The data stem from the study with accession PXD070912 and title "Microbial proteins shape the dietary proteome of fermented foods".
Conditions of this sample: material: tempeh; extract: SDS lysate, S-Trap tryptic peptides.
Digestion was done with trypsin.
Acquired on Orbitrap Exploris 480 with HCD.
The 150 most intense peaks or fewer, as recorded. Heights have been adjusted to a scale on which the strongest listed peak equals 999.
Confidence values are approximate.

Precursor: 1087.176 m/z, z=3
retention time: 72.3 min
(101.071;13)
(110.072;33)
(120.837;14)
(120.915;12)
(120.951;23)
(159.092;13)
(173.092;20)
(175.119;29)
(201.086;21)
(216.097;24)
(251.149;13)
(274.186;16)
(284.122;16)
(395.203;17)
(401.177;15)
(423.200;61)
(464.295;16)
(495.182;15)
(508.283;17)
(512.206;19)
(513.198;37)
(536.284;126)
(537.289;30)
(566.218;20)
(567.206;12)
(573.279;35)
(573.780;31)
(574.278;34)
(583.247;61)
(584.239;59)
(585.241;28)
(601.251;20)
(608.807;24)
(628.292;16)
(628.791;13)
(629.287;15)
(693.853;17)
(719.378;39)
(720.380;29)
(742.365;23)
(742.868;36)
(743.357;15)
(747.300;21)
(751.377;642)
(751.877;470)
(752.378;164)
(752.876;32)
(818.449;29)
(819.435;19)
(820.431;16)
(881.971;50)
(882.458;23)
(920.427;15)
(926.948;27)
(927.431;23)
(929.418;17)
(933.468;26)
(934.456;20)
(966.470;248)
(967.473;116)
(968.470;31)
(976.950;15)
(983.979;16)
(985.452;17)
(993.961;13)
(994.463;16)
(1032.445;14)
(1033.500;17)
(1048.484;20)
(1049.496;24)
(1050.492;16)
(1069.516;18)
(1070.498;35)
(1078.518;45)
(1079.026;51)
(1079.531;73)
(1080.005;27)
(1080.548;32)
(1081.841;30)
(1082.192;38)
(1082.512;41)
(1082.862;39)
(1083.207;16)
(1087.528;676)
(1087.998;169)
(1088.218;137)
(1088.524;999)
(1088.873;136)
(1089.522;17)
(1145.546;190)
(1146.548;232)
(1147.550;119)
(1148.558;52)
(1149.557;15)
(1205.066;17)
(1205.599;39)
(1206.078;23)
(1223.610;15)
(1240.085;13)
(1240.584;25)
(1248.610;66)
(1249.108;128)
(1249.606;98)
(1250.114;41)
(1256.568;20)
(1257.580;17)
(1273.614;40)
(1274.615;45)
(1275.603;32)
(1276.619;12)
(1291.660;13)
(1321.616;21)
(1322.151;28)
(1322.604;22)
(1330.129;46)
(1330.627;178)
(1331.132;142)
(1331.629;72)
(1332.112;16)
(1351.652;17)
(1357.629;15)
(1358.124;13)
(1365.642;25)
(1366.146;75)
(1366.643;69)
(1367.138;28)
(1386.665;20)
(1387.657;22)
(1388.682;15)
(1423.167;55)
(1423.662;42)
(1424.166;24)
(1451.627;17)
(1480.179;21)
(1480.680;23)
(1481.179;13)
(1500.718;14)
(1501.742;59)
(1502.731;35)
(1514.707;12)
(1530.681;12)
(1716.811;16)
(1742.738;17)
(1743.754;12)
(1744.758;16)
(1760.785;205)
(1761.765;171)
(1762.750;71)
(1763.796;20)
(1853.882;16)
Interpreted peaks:
imm(Q) 101.07
imm(H) 110.07
a2 173.09
y1 175.12
b2 201.09
y2 274.19
b3-18 284.12
internal-ATNN 401.18
b5-18 512.21
b5-17 513.20
y11(2+) 573.28
y11(2+) isotope 573.78
y11(2+) 2nd isotope 574.28
b6-18 583.25
b6-17 584.24
b6-17 isotope 585.24
b6 601.25
y12-18(2+) 628.29
y12-18(2+) isotope 628.79
y12-18(2+) 2nd isotope 629.29
y13(2+) 693.85
y7 719.38
y7 isotope 720.38
y14-18(2+) 742.37
y14-18(2+) isotope 742.87
b7-17 747.30
y14(2+) 751.38
y14(2+) isotope 751.88
y14(2+) 2nd isotope 752.38
y14(2+) 3rd isotope 752.88
y8 818.45
y17(2+) 926.95
y9 933.47
b18-17(2+) 985.45
b18(2+) 993.96
b18(2+) isotope 994.46
y10 1048.48
y10 isotope 1049.50
y10 2nd isotope 1050.49
y11 1145.55
y11 isotope 1146.55
y11 2nd isotope 1147.55
y11 3rd isotope 1148.56
y22(2+) 1205.07
y23-17(2+) 1240.09
y23-17(2+) isotope 1240.58
y23(2+) 1248.61
y23(2+) isotope 1249.11
y23(2+) 2nd isotope 1249.61
y23(2+) 3rd isotope 1250.11
y12-17 1256.57
y12-17 isotope 1257.58
y12 1273.61
y12 isotope 1274.62
y24-17(2+) 1321.62
y24(2+) 1330.13
y25(2+) 1365.64
y25(2+) isotope 1366.15
y25(2+) 2nd isotope 1366.64
y25(2+) 3rd isotope 1367.14
y13 1386.67
y13 isotope 1387.66
y14 1501.74
Putative peptide: EATNNAYSNTEVIHDVN(deam)IQPDDVSATGEVR (favoured, 65%); or EATNNAYSN(deam)TEVIHDVNIQPDDVSATGEVR (outside chance, 15%)
Too few site-determining ions to place the modification firmly.
Measured neutral mass: 3258.506 Da